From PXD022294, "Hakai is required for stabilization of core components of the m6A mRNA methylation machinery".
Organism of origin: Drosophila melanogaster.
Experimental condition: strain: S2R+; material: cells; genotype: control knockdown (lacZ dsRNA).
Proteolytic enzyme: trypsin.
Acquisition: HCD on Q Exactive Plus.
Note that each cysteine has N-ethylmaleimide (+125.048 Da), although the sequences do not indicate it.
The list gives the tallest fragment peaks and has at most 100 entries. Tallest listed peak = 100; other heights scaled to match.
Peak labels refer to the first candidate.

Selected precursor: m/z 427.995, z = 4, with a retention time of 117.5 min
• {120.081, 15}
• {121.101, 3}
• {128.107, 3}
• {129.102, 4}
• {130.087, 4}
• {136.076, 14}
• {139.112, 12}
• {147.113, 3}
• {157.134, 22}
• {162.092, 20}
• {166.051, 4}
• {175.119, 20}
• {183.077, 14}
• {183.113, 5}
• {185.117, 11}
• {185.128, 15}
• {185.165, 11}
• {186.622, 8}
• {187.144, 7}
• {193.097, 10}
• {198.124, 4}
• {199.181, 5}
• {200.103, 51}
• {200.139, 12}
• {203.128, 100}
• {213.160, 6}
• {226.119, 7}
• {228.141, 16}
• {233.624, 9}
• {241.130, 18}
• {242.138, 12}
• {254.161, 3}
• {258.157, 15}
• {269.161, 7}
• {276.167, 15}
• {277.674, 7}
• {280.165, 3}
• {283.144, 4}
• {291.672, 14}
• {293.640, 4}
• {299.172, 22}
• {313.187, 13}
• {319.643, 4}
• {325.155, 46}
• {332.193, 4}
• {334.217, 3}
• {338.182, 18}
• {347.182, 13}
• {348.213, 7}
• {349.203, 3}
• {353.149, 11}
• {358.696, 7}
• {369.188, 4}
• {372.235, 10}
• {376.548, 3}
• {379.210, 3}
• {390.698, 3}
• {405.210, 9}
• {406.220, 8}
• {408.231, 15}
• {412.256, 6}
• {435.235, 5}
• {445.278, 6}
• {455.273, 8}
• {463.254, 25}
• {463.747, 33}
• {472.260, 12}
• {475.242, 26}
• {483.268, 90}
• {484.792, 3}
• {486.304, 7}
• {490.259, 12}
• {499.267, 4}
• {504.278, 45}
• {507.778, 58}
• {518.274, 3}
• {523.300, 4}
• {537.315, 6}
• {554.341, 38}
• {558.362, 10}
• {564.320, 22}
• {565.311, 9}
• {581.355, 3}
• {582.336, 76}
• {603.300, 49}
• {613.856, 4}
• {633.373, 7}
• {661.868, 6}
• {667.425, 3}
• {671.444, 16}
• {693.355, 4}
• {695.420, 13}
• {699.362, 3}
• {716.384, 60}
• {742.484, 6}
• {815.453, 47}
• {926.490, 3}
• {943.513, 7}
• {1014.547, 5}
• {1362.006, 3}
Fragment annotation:
175.119	y1
338.182	y2
475.242	y3
603.300	y4
716.384	y5
358.696	y5(2+)
815.453	y6
408.231	y6(2+)
943.513	y7
472.260	y7(2+)
1014.547	y8
507.778	y8(2+)
564.320	y9(2+)
376.548	y9(3+)
613.856	y10(2+)
258.157	b2
483.268	b4
242.138	b4(2+)
582.336	b5
291.672	b5(2+)
695.420	b6
348.213	b6(2+)
293.640	y4-17(2+)
699.362	y5-17
926.490	y7-17
463.747	y7-17(2+)
499.267	y8-17(2+)
241.130	b2-17
233.624	b4-17(2+)
565.311	b5-17
455.273	a4
554.341	a5
667.425	a6
157.134	internal LA-28
185.128	internal LA
185.165	internal VL-28
198.124	internal PQ-28
200.103	internal AQ
213.160	internal VL
226.119	internal PQ
254.161	internal RP
299.172	internal AQV
313.187	internal LAQ
379.210	internal IQH
412.256	internal QVLA
136.076	Imm-Y
Peptide: TRPQVLAQVIQHYR [99%]
Formula: C76H125N25O20
Calculated monoisotopic mass: 1707.9533 Da
Intensity explained: 60%
Backbone bonds with an ion: 11 of 13
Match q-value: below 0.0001
Observed mass: 1707.951 Da
Residues whose order the peaks leave open: T1-R2, P3-Q4